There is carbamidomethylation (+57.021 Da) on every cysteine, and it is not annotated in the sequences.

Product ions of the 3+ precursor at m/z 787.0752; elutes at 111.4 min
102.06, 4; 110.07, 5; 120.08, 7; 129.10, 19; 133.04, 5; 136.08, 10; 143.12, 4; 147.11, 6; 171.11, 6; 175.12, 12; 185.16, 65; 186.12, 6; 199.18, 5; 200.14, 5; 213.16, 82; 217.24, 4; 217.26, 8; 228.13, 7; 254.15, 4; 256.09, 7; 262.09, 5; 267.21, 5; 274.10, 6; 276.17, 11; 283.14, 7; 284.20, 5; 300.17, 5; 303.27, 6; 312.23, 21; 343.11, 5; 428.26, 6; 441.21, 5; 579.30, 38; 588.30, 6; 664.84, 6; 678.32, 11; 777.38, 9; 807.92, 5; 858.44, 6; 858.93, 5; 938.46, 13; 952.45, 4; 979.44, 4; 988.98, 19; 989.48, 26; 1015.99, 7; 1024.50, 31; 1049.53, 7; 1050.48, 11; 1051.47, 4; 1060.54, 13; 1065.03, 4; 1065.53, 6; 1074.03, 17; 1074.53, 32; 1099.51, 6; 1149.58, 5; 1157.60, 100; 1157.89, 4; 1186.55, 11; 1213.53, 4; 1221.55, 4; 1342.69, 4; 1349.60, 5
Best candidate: VLVATCTSANGKPPSVVSWETR (0.99)
Modifications: only the fixed ones | Molecular formula: C102H167N29O33S | Precursor mass error: +1.5 ppm | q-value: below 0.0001 | Source protein: Nectin-1 (NECTIN1, Q15223) | Protein's organism: Homo sapiens | Neutral mass: 2358.204 Da | Order taken from the database: V1-L2, S8-G11, P14-V16, S18-E20
Identified fragments: imm(E) at 102.06; imm(C(cam)) at 133.04; int VA-CO at 143.12; int VA at 171.11; y1 at 175.12; a2 at 185.16; int GK at 186.12; b2 at 213.16; int TC at 262.09; y2 at 276.17; int LVA at 284.20; int NGK at 300.17; b3 at 312.23; y10^2 at 579.30; y5 at 678.32; y6 at 777.38; y15^2 at 807.92; y16^2 at 858.44; y17^2 at 938.46; y18^2 at 988.98; y18^2 M+1 at 989.48; y19-NH3^2 at 1015.99; y19^2 at 1024.50; y9 at 1060.54; y20-H2O^2 at 1065.03; y20-H2O^2 M+1 at 1065.53; y20^2 at 1074.03; b11 at 1074.53; y10 at 1157.60

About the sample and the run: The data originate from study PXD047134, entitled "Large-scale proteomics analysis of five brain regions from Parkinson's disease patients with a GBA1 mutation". Derived from Homo sapiens. Experimental condition: material: brain tissue; clinical group: idiopathic Parkinson's disease. The proteins had been digested by trypsin. The measurements used Q Exactive HF as the mass spectrometer and HCD for fragmentation.